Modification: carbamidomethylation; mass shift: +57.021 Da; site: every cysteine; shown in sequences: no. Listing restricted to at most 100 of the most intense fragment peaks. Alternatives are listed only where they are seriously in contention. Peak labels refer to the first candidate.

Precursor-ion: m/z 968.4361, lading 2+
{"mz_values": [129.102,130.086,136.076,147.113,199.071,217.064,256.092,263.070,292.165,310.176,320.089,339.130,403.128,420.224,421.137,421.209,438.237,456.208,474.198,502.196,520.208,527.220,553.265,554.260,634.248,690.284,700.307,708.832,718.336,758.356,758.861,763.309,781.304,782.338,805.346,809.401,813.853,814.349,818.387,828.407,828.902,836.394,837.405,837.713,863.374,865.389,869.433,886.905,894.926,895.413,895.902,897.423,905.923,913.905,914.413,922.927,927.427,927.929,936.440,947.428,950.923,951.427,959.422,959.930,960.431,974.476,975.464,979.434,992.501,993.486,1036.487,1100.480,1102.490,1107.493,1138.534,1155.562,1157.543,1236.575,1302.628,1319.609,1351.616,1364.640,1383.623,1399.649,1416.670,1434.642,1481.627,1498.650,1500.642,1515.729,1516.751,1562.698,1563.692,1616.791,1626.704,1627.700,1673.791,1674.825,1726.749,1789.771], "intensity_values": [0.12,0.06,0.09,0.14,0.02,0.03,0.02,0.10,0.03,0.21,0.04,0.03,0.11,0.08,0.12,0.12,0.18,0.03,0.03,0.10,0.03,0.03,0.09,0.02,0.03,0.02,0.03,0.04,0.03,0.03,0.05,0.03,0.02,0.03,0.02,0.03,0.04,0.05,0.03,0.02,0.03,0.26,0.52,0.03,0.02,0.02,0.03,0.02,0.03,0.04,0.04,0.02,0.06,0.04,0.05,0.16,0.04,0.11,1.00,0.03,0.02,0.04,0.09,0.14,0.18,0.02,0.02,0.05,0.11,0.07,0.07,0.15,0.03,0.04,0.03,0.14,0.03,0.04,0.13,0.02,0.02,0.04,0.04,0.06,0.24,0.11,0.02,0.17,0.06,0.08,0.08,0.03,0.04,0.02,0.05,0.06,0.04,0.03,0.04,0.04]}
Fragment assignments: 147.113 [y1 +K]; 310.176 [y2 +Y]; 438.237 [y3 +Q]; 553.265 [y4 +D]; 836.394 [y6 +PW]; 992.501 [y7 +R]; 1155.562 [y8 +Y]; 1302.628 [y9 +F]; 1416.670 [y10 +N]; 708.832 [y10^2+]; 1515.729 [y11 +V]; 1616.791 [y12 +T]; 1673.791 [y13 +G]; 837.405 [y13^2+]; 894.926 [y14^2+ +D]; 263.070 [b2 +M(+15.99)D]; 320.089 [b3 +G]; 421.137 [b4 +T]; 520.208 [b5 +V]; 634.248 [b6 +N]; 781.304 [b7 +F]; 1100.480 [b9 +YR]; 1383.623 [b11 +PW]; 1498.650 [b12 +D]; 1626.704 [b13 +Q]; 813.853 [b13^2+]; 1789.771 [b14 +Y]; 129.102 [y1-H2O]; 130.086 [y1-NH3]; 292.165 [y2-H2O]; 420.224 [y3-H2O]; 421.209 [y3-NH3]; 818.387 [y6-H2O]; 974.476 [y7-H2O]; 975.464 [y7-NH3]; 1138.534 [y8-NH3]; 1399.649 [y10-NH3]; 828.407 [y13-H2O^2+]; 828.902 [y13-NH3^2+]; 199.071 [b2-CH4SO]; 256.092 [b3-CH4SO]; 403.128 [b4-H2O]; 456.208 [b5-CH4SO]; 502.196 [b5-H2O]; 763.309 [b7-H2O]; 1036.487 [b9-CH4SO]; 1319.609 [b11-CH4SO]; 1434.642 [b12-CH4SO]; 1481.627 [b12-NH3]; 1562.698 [b13-CH4SO]; 805.346 [b13-NH3^2+]; 936.440 [p-CH4SO^2+]; 959.422 [p-H2O^2+]; 959.930 [p-NH3^2+]; 690.284 [internal PWDQY]; 136.076 [immonium Y]; 814.349 [b13^2+ isotope]; 960.431 [p-NH3^2+ isotope]; 1563.692 [b13-CH4SO isotope]; 1627.700 [b13 isotope]
Plausible peptides:
1) M(+15.99)DGTVNFYRPWDQYK (0.99)
Modified residues: oxidation on M1
Molecular formula: C88H122N22O26S
Calculated monoisotopic mass: 1934.8621 Da
Cleavages seen: 13 of 14

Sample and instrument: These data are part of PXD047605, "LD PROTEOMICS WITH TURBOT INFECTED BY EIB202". The sample is from Scophthalmus maximus. Turbot were injected intraperitoneally with PBS, live Edwardsiella piscicida EIB202, or inactivated EIB202 to test how immune stimulation changes the liver lipid droplet proteome. Liver lipid droplets were isolated 48 hours after injection and analysed by label-free quantitative proteomics. Sample details: material: liver lipid droplets; time: 48 hours post-injection; treatment: PBS injection (control). Protease: trypsin. MS/MS on Q Exactive HF, fragmentation by HCD.